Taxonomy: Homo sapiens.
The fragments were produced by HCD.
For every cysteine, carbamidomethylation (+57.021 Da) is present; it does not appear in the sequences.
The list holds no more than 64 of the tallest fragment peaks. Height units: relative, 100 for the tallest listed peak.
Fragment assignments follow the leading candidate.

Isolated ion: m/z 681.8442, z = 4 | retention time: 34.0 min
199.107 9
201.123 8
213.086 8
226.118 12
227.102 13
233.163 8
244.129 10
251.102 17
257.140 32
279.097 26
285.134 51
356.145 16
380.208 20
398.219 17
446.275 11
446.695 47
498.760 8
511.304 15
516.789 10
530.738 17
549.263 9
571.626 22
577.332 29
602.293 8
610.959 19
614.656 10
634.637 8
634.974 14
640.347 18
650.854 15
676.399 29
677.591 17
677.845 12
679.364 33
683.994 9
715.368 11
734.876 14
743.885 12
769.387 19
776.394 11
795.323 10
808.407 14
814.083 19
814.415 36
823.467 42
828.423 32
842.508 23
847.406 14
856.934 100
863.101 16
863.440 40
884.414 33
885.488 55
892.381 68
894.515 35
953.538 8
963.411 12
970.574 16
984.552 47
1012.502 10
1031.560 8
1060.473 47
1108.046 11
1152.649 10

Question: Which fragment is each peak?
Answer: {"446.275": "y(4)", "679.364": "y(13)²⁺", "743.885": "y(14)²⁺ +E", "808.407": "y(15)²⁺ +E", "856.934": "y(16)²⁺ +P", "571.626": "y(16)³⁺", "776.394": "y(21)³⁺", "814.083": "y(22)³⁺ +L", "863.101": "y(23)³⁺ +F", "285.134": "b(2) +HF", "398.219": "b(3) +L", "511.304": "b(4) +L", "640.347": "b(5) +E", "769.387": "b(6) +E", "884.414": "b(7) +D", "1012.502": "b(8) +K", "734.876": "y(14)-H2O²⁺", "380.208": "b(3)-H2O", "257.140": "a(2)", "677.591": "p-NH3⁴⁺", "356.145": "internal PEE", "677.845": "p-NH3⁴⁺ iso1", "814.415": "y(22)³⁺ iso1", "863.440": "y(23)³⁺ iso1"}

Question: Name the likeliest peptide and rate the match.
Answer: HFLLEEDKPEEPTAHAFVSTLTRG
Estimated probability: 99%

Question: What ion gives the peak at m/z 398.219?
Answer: The identity of the m/z 398.219 peak is b(3): the first 3 residues (HFL), charge 1+.

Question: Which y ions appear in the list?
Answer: y4, y13, y14, y15, y16, y21, y22 and y23.